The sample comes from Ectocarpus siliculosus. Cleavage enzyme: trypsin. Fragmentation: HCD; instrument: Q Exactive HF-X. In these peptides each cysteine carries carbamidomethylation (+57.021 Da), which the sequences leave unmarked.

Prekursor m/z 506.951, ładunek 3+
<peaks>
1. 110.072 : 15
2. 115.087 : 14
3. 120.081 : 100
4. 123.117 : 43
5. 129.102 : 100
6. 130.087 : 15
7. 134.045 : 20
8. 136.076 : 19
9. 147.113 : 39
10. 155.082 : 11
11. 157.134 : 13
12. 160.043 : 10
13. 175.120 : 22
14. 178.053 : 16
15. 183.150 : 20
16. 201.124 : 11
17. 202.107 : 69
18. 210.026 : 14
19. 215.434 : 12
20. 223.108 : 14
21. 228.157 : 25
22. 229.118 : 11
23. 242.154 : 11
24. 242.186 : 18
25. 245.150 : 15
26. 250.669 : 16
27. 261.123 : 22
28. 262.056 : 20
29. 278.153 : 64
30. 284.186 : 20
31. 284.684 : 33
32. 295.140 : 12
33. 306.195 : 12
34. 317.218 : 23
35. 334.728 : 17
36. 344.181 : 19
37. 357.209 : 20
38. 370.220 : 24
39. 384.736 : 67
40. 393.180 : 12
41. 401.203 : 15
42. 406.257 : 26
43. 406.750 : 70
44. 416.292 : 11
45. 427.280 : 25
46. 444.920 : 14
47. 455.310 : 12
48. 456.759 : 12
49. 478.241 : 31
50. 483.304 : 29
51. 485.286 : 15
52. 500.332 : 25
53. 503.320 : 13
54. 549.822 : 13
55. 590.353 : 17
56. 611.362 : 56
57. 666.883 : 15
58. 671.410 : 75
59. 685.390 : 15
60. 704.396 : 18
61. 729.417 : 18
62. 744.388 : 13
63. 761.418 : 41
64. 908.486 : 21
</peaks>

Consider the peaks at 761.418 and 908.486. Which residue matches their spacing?
Delta = 147.068; match: phenylalanine (F) (residue mass 147.068).

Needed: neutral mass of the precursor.
1517.831 Da, obtained as 3 × (m/z − 1.00728).

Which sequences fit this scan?
VRNLQFGNSSVGLK (secure)

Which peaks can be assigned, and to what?
y1 +K 147.11
y3 +GL 317.22
y4 +V 416.29
y5 +S 503.32
y6 +S 590.35
y7 +N 704.40
y8 +G 761.42
y9 +F 908.49
b3 +VRN 370.22
b4 +L 483.30
b4^2 242.15
b5 +Q 611.36
y1-H2O 129.10
y1-NH3 130.09
y2-H2O 242.19
y8-NH3 744.39
b2-NH3^2 120.08
a4 455.31

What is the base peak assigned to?
Identity of m/z 120.081: b2-NH3^2 - the first 2 residues (VR), charge 2+ after loss of ammonia.

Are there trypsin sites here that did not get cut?
Yes, 1; the enzyme did not cut after R2.

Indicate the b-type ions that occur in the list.
b3, b4 and b5.

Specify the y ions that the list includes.
y1, y3, y4, y5, y6, y7, y8 and y9.